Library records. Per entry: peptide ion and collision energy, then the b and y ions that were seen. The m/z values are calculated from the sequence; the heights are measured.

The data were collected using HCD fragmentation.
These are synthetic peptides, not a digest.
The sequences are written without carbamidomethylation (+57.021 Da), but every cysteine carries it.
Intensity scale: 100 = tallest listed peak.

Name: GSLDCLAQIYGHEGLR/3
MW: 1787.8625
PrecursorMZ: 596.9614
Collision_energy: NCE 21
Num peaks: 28
145.061 7 b2
175.119 1 y1
258.145 4 b3
306.167 1 y5++
334.677 4 y6++
345.224 1 y3
373.172 10 b4
416.209 6 y7++
472.751 4 y8++
474.267 1 y4
533.202 4 b5
536.780 10 y9++
572.299 42 y10++
611.326 1 y5
628.841 26 y11++
646.286 4 b6
668.347 3 y6
708.856 49 y12++
717.324 2 b7
766.370 100 y13++
822.912 20 y14++
831.411 4 y7
845.382 1 b8
944.495 2 y8
958.466 1 b9
1072.553 1 y9
1121.530 1 b10
1143.591 1 y10

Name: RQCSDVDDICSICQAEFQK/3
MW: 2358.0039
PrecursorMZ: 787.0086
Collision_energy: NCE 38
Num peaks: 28
147.113 7 y1
223.102 1 b3++
275.171 6 y2
285.167 3 b2
324.132 2 b5++
373.666 2 b6++
422.240 16 y3
431.180 2 b7++
445.198 3 b3
455.708 1 y7++
488.693 5 b8++
532.230 4 b4
545.235 2 b9++
551.282 10 y4
622.320 13 y5
647.257 37 b5
746.325 10 b6
750.378 6 y6
861.352 19 b7
910.409 19 y7
976.379 100 b8
1023.493 4 y8
1089.463 11 b9
1110.525 7 y9
1249.494 2 b10
1270.555 4 y10
1336.526 3 b11
1449.610 1 b12

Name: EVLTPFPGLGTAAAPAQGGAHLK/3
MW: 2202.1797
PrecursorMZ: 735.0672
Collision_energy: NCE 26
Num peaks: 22
147.113 1 y1
229.118 18 b2
260.197 1 y2
342.202 9 b3
439.746 15 y9++
443.250 11 b4
475.264 3 y10++
582.336 4 y6
710.389 5 y16++
710.394 5 y7
758.915 70 y17++
832.449 4 y18++
878.484 37 y9
880.976 100 y19++
931.500 32 y20++
949.521 10 y10
988.042 12 y21++
1020.559 10 y11
1091.596 3 y12
1192.643 1 y13
1249.665 5 y14
1516.823 1 y17

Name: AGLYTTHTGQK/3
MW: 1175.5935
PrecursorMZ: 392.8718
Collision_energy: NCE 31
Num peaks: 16
129.066 26 b2
147.113 25 y1
242.150 8 b3
275.171 2 y2
285.653 17 y5++
332.193 20 y3
336.177 22 y6++
386.701 43 y7++
433.241 50 y4
468.233 68 y8++
524.775 4 y9++
553.285 15 y10++
570.299 46 y5
671.347 70 y6
772.395 100 y7
935.458 43 y8

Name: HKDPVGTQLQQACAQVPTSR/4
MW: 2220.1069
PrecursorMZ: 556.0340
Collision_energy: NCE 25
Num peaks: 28
230.629 21 y4++
280.164 2 y5++
326.179 2 b9+++
363.199 3 y3
368.865 3 b10+++
411.551 11 b11+++
432.222 2 b8++
435.230 17 b12+++
459.727 3 y8++
460.251 100 y4
488.574 4 b13+++
488.764 5 b9++
552.793 13 b10++
559.320 22 y5
587.962 5 b16+++
616.823 18 b11++
652.341 30 b12++
687.378 15 y6
732.357 27 b13++
735.378 2 b7
758.416 14 y7
767.875 14 b14++
822.910 3 y15++
831.904 49 b15++
872.444 3 y16++
881.439 7 b16++
918.446 11 y8
976.521 3 b9

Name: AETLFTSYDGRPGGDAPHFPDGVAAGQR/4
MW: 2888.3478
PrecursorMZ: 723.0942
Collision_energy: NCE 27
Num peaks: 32
175.119 5 y1
201.087 36 b2
302.135 36 b3
415.219 7 b4
431.236 2 y4
435.725 11 y9++
502.273 3 y5
509.259 8 y10++
550.266 2 y17+++
562.287 5 b5
577.789 4 y11++
602.299 3 y18+++
621.307 22 y19+++
626.315 9 y12++
658.363 12 y7
659.649 12 y20+++
661.834 14 y13++
663.335 2 b6
706.329 2 b20+++
714.003 13 y21+++
719.347 16 y14++
743.014 32 y22+++
773.390 5 y8
776.697 82 y23+++
820.380 9 b24+++
824.895 7 y17++
825.719 100 y24+++
863.414 25 y25+++
870.443 71 y9
897.097 29 y26+++
931.456 5 y19++
1017.511 7 y10

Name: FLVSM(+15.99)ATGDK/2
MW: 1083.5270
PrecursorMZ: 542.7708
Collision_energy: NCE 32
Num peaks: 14
147.113 5 y1
261.160 68 b2
262.140 2 y2
319.161 10 y3
360.228 2 b3
363.160 2 y7++
412.695 3 y8++
420.209 11 y4
469.237 1 y9++
491.246 10 y5
638.281 9 y6
725.313 70 y7
824.382 100 y8
937.466 12 y9

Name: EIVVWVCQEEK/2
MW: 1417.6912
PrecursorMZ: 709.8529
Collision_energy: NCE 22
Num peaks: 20
147.113 3 y1
243.134 30 b2
276.155 2 y2
342.202 43 b3
405.198 2 y3
441.271 22 b4
489.721 12 y7++
533.257 4 y4
539.255 12 y8++
588.790 14 y9++
627.350 11 b5
693.287 31 y5
726.419 7 b6
792.356 44 y6
886.449 1 b7
978.435 100 y7
1077.503 54 y8
1143.550 2 b9
1176.572 28 y9
1272.593 3 b10